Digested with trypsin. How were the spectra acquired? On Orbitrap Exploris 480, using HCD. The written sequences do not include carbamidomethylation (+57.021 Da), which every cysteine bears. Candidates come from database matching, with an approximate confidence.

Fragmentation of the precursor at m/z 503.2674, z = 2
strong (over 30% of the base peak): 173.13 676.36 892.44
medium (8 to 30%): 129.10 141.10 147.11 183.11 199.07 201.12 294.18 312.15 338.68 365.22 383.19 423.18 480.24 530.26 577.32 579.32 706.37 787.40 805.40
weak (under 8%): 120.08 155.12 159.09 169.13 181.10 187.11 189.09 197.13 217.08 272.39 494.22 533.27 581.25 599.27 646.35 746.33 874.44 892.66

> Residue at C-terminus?
Lysine, symbol K.

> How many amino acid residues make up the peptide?
9 residues.

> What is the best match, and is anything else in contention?
ISEPVDAFK
Est. probability: 99%

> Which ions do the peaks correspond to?
676.36: y6
892.44: y8
173.13: a2
312.15: b3-H2O
480.24: y4
201.12: b2
183.11: b2-H2O
805.40: y7
365.22: y3
787.40: y7-H2O
129.10: y1-H2O
338.68: y6++
383.19: int. PVDA
147.11: y1
294.18: y2
579.32: y5
530.26: int. PVDAF
199.07: int. SE-H2O
217.08: int. SE
120.08: F immonium
169.13: int. PV-CO
189.09: int. SE-CO
197.13: int. PV

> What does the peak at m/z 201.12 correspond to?
What appears at m/z 201.12 is b2, namely the first 2 residues (IS), charge 1+.